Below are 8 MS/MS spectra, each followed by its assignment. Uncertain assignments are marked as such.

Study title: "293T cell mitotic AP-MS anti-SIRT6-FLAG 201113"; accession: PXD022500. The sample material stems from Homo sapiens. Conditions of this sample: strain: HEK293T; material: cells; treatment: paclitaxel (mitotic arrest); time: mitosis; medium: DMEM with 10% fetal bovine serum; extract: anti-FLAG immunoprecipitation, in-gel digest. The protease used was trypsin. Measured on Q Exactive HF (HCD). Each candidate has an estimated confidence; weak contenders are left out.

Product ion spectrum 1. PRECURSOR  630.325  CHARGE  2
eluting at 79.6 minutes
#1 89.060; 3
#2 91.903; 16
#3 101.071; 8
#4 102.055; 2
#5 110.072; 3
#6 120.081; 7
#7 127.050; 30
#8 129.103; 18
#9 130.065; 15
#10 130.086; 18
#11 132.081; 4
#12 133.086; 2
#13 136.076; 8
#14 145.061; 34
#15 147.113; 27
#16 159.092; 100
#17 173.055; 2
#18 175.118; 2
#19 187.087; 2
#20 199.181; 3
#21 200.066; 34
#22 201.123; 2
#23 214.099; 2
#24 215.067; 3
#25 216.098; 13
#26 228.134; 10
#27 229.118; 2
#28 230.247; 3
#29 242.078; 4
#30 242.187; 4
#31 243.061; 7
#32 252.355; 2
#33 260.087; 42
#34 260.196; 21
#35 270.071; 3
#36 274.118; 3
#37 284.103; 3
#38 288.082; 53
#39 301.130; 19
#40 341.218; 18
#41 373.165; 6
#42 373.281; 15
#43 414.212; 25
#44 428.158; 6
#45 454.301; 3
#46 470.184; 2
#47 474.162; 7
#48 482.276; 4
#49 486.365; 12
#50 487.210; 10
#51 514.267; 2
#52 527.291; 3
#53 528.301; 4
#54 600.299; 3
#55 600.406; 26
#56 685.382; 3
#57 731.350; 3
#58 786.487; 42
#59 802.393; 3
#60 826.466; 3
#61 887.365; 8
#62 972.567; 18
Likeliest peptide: [Carbamidomethyl]-DDWWNLLLK, moderate, 75%; D[Carbamidomethyl]DWWNLLLK, very weak, 10%
The doubt is over which residue is modified.
Observed mass: 1258.635 Da
Fragment ions for the leading candidate: 147.11 -> y1, 260.20 -> y2, 373.28 -> y3, 486.37 -> y4, 600.41 -> y5, 786.49 -> y6, 972.57 -> y7, 173.06 -> b1, 288.08 -> b2, 474.16 -> b3, 887.37 -> b6, 129.10 -> y1-H2O, 130.09 -> y1-NH3, 242.19 -> y2-H2O, 270.07 -> b2-H2O, 145.06 -> a1, 260.09 -> a2, 228.13 -> internal NL, 301.13 -> internal WN, 341.22 -> internal NLL, 373.17 -> internal WW, 414.21 -> internal WNL, 454.30 -> internal NLLL, 487.21 -> internal WWN, 159.09 -> immonium W

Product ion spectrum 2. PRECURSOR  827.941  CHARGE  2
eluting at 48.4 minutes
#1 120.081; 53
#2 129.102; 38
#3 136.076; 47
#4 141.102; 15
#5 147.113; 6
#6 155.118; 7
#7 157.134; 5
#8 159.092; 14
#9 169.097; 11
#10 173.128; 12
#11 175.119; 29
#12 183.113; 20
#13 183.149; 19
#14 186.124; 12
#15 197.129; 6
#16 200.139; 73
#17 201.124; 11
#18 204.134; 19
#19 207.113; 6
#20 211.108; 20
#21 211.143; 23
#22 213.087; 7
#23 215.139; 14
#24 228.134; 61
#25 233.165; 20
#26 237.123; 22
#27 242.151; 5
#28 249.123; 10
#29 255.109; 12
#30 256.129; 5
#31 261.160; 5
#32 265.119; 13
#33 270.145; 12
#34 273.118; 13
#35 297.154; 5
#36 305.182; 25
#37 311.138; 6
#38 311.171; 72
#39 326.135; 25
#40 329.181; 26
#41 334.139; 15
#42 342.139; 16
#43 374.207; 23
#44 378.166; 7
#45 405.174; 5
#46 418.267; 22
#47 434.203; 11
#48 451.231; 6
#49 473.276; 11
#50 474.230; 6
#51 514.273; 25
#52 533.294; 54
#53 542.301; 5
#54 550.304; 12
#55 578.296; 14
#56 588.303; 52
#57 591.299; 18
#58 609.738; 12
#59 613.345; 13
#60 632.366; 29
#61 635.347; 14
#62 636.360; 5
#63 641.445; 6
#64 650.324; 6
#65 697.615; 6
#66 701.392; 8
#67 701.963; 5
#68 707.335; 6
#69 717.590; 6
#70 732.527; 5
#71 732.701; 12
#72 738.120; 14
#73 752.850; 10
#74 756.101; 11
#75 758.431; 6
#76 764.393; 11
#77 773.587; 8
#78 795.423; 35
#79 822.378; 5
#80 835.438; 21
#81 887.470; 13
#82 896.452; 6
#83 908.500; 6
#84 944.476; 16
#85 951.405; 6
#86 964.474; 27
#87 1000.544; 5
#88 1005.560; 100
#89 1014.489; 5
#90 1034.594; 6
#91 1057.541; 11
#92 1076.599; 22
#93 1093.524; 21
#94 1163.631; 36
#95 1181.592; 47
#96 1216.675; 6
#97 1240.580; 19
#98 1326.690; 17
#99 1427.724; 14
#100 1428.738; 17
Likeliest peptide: no reliable match
Observed mass: 1653.867 Da

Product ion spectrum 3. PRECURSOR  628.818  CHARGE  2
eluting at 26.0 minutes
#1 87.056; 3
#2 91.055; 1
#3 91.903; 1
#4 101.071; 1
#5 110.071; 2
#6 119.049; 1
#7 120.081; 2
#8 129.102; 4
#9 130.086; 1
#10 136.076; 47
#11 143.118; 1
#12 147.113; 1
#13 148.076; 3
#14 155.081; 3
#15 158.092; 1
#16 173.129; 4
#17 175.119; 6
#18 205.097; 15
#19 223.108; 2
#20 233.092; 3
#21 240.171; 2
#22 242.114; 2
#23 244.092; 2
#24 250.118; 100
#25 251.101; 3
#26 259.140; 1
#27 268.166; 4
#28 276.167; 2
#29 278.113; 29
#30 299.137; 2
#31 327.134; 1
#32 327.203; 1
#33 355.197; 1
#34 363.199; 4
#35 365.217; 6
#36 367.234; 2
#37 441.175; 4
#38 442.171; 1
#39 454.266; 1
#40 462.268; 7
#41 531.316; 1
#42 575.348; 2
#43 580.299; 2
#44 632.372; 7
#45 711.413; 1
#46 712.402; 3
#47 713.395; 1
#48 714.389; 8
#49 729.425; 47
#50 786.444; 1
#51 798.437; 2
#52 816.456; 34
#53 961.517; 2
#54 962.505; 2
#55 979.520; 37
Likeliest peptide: [Carbamidomethyl]-GYYSPGIVSTR, moderate, 65%
Observed mass: 1255.621 Da
Fragment ions: 175.12 -> y1, 276.17 -> y2, 363.20 -> y3, 462.27 -> y4, 575.35 -> y5, 632.37 -> y6, 729.43 -> y7, 365.22 -> y7++, 816.46 -> y8, 979.52 -> y9, 278.11 -> b2, 441.18 -> b3, 158.09 -> y1-NH3, 259.14 -> y2-NH3, 711.41 -> y7-H2O, 712.40 -> y7-NH3, 961.52 -> y9-H2O, 87.06 -> a1, 250.12 -> a2, 155.08 -> internal PG, 223.11 -> internal YS-CO, 233.09 -> internal YS-H2O, 242.11 -> internal SPG, 251.10 -> internal YS, 268.17 -> internal PGI, 299.14 -> internal YY-CO, 327.13 -> internal YY, 355.20 -> internal SPGI, 367.23 -> internal PGIV, 454.27 -> internal PGIVS, 136.08 -> immonium Y

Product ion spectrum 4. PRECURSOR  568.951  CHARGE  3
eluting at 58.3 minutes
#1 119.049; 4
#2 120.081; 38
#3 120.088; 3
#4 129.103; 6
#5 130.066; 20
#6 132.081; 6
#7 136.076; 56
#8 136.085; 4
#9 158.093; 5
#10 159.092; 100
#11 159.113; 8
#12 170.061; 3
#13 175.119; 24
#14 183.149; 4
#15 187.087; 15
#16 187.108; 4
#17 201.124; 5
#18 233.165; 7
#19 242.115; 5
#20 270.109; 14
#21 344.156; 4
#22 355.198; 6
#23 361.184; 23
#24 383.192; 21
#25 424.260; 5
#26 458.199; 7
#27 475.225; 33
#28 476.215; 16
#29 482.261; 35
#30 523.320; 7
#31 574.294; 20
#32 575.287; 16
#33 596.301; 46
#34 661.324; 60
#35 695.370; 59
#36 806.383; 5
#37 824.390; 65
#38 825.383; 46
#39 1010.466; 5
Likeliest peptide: [Carbamidomethyl]-DPIVNVWYSVNGER, moderate, 75%
Observed mass: 1703.831 Da
Fragment ions: 175.12 -> y1, 361.18 -> y3, 475.23 -> y4, 574.29 -> y5, 661.32 -> y6, 824.39 -> y7, 1010.47 -> y8, 270.11 -> b2, 383.19 -> b3, 482.26 -> b4, 596.30 -> b5, 695.37 -> b6, 158.09 -> y1-NH3, 344.16 -> y3-NH3, 458.20 -> y4-NH3, 806.38 -> y7-H2O, 242.12 -> a2, 355.20 -> a3, 159.11 -> internal SV-CO, 187.11 -> internal SV, 523.32 -> internal PIVNV, 136.08 -> immonium Y, 159.09 -> immonium W

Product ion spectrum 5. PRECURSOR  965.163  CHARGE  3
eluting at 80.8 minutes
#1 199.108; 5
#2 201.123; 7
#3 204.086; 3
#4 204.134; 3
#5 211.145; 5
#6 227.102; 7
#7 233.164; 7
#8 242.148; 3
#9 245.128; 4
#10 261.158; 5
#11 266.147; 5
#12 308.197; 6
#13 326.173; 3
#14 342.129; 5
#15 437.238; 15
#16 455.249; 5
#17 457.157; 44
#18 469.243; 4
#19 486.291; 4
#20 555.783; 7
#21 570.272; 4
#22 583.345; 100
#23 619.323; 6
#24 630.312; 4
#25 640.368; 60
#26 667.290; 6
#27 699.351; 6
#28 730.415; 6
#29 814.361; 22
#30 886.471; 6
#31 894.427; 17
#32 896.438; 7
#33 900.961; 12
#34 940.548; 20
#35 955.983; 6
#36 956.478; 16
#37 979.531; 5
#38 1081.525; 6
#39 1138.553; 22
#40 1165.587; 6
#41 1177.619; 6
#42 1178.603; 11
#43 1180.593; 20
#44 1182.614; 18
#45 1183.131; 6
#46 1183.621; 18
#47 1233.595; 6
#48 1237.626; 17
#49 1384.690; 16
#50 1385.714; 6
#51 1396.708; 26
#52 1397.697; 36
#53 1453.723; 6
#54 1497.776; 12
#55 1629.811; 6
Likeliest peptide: LFGFK[Carbamidomethyl]EDPFVFIPEDDPLFPPIEK, very weak, 20%; LFGFKED[Carbamidomethyl]PFVFIPEDDPLFPPIEK, very weak, 10%; LFGFKE[Carbamidomethyl]DPFVFIPEDDPLFPPIEK, very weak, 5%
The doubt is over which residue is modified.
Observed mass: 2892.467 Da
Fragment ions for the leading candidate: 486.29 -> y4, 583.35 -> y5, 730.42 -> y6, 940.55 -> y8, 1396.71 -> y12, 261.16 -> b2, 894.43 -> b7, 1138.55 -> b9, 1237.63 -> b10, 619.32 -> b10++, 1384.69 -> b11, 1497.78 -> b12, 233.16 -> a2, 308.20 -> internal PPI, 326.17 -> internal DPL, 342.13 -> internal EDP, 437.24 -> internal PPIE, 457.16 -> internal PEDD, 667.29 -> internal PEDDPL

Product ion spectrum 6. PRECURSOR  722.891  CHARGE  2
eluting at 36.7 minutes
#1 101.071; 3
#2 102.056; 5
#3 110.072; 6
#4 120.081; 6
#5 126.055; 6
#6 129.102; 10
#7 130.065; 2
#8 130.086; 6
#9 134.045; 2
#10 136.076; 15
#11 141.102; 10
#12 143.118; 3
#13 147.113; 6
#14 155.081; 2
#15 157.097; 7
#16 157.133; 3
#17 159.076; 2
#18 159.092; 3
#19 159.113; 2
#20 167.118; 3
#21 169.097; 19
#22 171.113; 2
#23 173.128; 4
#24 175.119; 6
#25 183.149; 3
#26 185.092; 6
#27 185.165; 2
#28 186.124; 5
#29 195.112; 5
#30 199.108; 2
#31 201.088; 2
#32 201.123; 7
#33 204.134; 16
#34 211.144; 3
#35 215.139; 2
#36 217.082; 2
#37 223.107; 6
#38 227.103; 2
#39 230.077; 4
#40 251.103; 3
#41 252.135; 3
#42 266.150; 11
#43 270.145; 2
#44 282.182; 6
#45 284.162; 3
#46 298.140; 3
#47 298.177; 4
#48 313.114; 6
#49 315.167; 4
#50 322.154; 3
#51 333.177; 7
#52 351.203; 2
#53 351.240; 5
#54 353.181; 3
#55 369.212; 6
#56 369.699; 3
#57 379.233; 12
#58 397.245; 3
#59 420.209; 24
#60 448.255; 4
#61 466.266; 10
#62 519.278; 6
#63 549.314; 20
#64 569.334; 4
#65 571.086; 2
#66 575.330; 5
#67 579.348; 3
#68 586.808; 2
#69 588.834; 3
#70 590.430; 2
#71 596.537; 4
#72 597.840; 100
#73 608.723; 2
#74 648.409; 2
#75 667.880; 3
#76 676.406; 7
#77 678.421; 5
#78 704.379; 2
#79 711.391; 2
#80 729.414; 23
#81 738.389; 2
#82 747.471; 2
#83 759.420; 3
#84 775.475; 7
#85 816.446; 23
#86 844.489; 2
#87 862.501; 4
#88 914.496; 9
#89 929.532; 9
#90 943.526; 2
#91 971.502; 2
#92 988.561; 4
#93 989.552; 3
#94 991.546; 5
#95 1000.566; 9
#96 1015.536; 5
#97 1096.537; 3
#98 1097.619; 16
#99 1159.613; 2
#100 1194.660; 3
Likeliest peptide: YSPPAISPLVSE[Carbamidomethyl]K, moderate, 70%
Observed mass: 1443.767 Da
Fragment ions: 147.11 -> y1, 333.18 -> y2, 420.21 -> y3, 519.28 -> y4, 729.41 -> y6, 816.45 -> y7, 929.53 -> y8, 1000.57 -> y9, 1097.62 -> y10, 549.31 -> y10++, 597.84 -> y11++, 251.10 -> b2, 129.10 -> y1-H2O, 130.09 -> y1-NH3, 315.17 -> y2-H2O, 588.83 -> y11-H2O++, 223.11 -> a2, 141.10 -> internal PA-CO, 157.10 -> internal SP-CO, 167.12 -> internal PP-CO, 169.10 -> internal PA, 173.13 -> internal IS-CO, 183.15 -> internal PL-CO, 185.09 -> internal SP, 195.11 -> internal PP, 201.12 -> internal IS, 211.14 -> internal PL, 266.15 -> internal PPA, 282.18 -> internal PAI, 298.18 -> internal ISP, 353.18 -> internal SPPA, 369.21 -> internal PAIS, 379.23 -> internal PPAI, 397.25 -> internal SPLV, 466.27 -> internal PPAIS, 579.35 -> internal PAISPL, 136.08 -> immonium Y

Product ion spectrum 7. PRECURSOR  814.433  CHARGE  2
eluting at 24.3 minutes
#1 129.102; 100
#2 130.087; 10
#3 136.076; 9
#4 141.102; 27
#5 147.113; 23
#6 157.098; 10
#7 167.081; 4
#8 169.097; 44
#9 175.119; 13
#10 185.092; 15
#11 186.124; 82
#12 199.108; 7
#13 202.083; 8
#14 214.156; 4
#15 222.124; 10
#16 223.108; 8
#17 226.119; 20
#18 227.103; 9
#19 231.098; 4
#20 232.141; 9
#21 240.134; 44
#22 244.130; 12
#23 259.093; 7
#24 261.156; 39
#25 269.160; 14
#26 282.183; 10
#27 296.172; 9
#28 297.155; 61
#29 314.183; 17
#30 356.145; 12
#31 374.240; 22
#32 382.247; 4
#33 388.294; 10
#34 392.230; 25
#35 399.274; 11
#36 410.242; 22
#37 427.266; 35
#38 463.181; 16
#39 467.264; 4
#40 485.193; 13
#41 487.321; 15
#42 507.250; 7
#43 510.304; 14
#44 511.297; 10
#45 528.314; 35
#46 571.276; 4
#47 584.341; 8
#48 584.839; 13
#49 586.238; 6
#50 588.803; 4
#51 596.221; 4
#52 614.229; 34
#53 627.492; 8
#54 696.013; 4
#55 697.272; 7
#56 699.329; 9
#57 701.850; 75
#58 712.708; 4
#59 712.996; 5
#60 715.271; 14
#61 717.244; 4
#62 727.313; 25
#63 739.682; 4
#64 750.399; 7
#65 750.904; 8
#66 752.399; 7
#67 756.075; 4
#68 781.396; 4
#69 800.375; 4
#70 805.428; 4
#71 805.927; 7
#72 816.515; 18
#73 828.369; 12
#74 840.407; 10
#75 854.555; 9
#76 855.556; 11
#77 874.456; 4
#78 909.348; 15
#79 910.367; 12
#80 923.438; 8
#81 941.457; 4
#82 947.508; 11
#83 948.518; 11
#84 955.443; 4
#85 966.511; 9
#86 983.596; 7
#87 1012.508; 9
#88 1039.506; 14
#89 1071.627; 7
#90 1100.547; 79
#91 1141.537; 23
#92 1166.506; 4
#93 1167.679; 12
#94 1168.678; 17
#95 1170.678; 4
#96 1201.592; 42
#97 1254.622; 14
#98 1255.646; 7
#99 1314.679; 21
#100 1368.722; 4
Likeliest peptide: GAK[Carbamidomethyl]LTPEEEEILNK, moderate, 70%
Observed mass: 1626.851 Da
Fragment ions: 147.11 -> y1, 261.16 -> y2, 374.24 -> y3, 487.32 -> y4, 874.46 -> y7, 1100.55 -> y9, 1201.59 -> y10, 1314.68 -> y11, 750.40 -> y12++, 314.18 -> b3, 427.27 -> b4, 528.31 -> b5, 1141.54 -> b10, 571.28 -> b10++, 1254.62 -> b11, 129.10 -> y1-H2O, 130.09 -> y1-NH3, 244.13 -> y2-NH3, 296.17 -> b3-H2O, 297.16 -> b3-NH3, 410.24 -> b4-NH3, 510.30 -> b5-H2O, 399.27 -> a4, 805.43 -> precursor-H2O++, 356.15 -> internal PEE, 614.23 -> internal PEEEE, 727.31 -> internal PEEEEI, 750.90 -> y12++ iso1, 805.93 -> precursor-H2O++ iso1

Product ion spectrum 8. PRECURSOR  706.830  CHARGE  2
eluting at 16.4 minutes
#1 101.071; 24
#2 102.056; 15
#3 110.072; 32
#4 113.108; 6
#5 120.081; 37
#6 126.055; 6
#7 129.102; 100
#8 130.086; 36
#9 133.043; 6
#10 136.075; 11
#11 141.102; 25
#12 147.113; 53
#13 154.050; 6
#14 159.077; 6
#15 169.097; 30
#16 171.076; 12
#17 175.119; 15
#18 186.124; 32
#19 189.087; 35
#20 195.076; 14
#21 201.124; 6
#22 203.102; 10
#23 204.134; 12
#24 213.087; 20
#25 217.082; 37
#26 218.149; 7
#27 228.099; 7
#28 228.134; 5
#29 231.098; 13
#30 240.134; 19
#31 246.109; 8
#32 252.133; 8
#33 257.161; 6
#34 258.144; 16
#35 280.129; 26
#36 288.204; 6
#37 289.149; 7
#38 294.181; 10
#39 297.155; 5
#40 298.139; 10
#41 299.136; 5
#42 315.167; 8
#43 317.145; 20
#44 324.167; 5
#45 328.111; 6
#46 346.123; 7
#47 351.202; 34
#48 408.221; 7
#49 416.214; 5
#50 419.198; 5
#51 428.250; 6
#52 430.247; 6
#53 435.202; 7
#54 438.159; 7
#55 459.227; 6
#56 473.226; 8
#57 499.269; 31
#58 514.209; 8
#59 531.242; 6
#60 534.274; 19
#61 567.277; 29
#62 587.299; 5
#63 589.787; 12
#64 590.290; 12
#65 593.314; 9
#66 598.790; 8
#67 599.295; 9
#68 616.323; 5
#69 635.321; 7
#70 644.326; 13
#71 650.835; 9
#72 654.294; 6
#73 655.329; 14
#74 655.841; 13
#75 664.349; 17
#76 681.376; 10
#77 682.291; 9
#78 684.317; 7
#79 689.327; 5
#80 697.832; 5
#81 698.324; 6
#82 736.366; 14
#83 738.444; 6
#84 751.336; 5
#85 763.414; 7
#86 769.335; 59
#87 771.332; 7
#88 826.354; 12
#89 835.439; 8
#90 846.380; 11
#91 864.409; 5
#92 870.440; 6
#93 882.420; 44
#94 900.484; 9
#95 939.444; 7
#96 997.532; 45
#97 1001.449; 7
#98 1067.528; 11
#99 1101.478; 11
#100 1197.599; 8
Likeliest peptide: SEEK[Carbamidomethyl]ISDSEGFK, moderate, 75%
Observed mass: 1411.645 Da
Fragment ions: 147.11 -> y1, 294.18 -> y2, 351.20 -> y3, 567.28 -> y5, 769.34 -> y7, 882.42 -> y8, 1067.53 -> y9, 534.27 -> y9++, 598.79 -> y10++, 217.08 -> b2, 346.12 -> b3, 531.24 -> b4, 644.33 -> b5, 846.38 -> b7, 129.10 -> y1-H2O, 130.09 -> y1-NH3, 864.41 -> y8-H2O, 589.79 -> y10-H2O++, 328.11 -> b3-H2O, 514.21 -> b4-NH3, 1101.48 -> b10-H2O, 189.09 -> a2, 697.83 -> precursor-H2O++, 698.32 -> precursor-NH3++, 428.25 -> internal EK[Carbamidomethyl]I, 102.06 -> immonium E, 120.08 -> immonium F, 590.29 -> y10-H2O++ iso1, 599.30 -> y10++ iso1